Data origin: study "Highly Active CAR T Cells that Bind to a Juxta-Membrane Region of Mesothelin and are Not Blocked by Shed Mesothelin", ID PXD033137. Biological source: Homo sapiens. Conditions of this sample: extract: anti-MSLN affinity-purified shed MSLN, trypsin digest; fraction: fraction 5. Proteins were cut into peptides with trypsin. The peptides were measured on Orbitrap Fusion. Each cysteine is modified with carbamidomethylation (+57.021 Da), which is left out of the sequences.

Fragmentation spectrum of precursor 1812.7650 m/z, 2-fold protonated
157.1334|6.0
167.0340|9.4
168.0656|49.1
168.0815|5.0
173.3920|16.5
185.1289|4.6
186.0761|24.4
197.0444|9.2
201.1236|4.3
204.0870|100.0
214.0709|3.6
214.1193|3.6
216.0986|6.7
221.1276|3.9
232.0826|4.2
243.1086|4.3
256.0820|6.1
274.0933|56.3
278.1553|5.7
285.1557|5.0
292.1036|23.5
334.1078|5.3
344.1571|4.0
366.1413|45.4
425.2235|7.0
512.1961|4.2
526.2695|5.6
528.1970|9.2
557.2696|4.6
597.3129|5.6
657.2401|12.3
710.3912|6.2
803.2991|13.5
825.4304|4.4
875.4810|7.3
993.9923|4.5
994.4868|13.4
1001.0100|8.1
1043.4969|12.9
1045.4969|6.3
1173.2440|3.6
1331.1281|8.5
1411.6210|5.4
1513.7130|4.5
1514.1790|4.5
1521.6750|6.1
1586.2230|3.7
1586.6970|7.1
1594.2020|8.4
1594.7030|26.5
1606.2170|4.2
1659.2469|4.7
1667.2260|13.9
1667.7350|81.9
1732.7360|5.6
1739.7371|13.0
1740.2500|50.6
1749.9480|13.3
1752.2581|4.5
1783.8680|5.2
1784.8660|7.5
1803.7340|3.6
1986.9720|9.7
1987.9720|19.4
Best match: ALSQQNVSMDLATFMK, glycosylated (about 1841 Da of glycan, composition uncertain)
Reliability: good, 90%
What each peak is:
157.1334|6.0 = a2
167.0340|9.4 = ?
168.0656|49.1 = HexNAc-2H2O
168.0815|5.0 = ?
173.3920|16.5 = ?
185.1289|4.6 = b2
186.0761|24.4 = HexNAc-H2O
197.0444|9.2 = ?
201.1236|4.3 = internal-LS
204.0870|100.0 = HexNAc
214.0709|3.6 = ?
214.1193|3.6 = internal-NV
216.0986|6.7 = internal-SQ
221.1276|3.9 = ?
232.0826|4.2 = ?
243.1086|4.3 = internal-QN
256.0820|6.1 = ?
274.0933|56.3 = NeuAc-H2O
278.1553|5.7 = y2
285.1557|5.0 = ?
292.1036|23.5 = NeuAc
334.1078|5.3 = internal-SMD
344.1571|4.0 = internal-SQQ
366.1413|45.4 = HexHexNAc
425.2235|7.0 = y3
512.1961|4.2 = HexHexNAcFuc
526.2695|5.6 = y4
528.1970|9.2 = Hex2HexNAc
557.2696|4.6 = ?
597.3129|5.6 = y5
657.2401|12.3 = HexHexNAcNeuAc
710.3912|6.2 = y6
803.2991|13.5 = ?
825.4304|4.4 = y7
875.4810|7.3 = ?
993.9923|4.5 = Y1 2+
994.4868|13.4 = ?
1001.0100|8.1 = ?
1043.4969|12.9 = y9
1045.4969|6.3 = ?
1173.2440|3.6 = ?
1331.1281|8.5 = ?
1411.6210|5.4 = ?
1513.7130|4.5 = ?
1514.1790|4.5 = ?
1521.6750|6.1 = ?
1586.2230|3.7 = ?
1586.6970|7.1 = ?
1594.2020|8.4 = ?
1594.7030|26.5 = ?
1606.2170|4.2 = ?
1659.2469|4.7 = ?
1667.2260|13.9 = ?
1667.7350|81.9 = ?
1732.7360|5.6 = ?
1739.7371|13.0 = ?
1740.2500|50.6 = ?
1749.9480|13.3 = ?
1752.2581|4.5 = ?
1783.8680|5.2 = Y0
1784.8660|7.5 = Y0 isotope
1803.7340|3.6 = ?
1986.9720|9.7 = Y1
1987.9720|19.4 = Y1 isotope